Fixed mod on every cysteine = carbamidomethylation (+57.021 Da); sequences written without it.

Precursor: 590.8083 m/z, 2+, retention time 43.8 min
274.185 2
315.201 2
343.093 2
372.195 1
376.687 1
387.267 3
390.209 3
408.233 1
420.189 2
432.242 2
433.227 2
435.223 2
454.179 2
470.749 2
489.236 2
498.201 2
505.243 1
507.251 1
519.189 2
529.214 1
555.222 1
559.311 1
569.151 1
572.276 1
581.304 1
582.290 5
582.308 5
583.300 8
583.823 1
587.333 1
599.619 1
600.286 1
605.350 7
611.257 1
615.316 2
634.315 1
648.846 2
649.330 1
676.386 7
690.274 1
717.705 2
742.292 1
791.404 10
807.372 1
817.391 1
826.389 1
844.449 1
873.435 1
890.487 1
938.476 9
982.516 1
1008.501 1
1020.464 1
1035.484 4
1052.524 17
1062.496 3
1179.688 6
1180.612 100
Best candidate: KNFDASMLVR (near certain, 99%)
PTMs: none; Error: -4.2 ppm; Intensity explained: 68%; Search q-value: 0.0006; Order not shown by the fragments: S6-M7, V9-R10
Labelled peaks:
- y2, 274.185
- y3, 387.267
- b3, 390.209
- b4, 505.243
- precursor-NH3++, 582.290
- y5-H2O, 587.333
- y5, 605.350
- y6, 676.386
- y7, 791.404
- y8, 938.476
- y9-NH3, 1035.484
- y9, 1052.524
- precursor, 1180.612

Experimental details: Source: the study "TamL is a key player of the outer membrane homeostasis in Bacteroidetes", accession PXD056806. Origin (species): Flavobacterium johnsoniae. Enzyme used for proteolysis: trypsin. Mass spectrometer used: timsTOF Pro.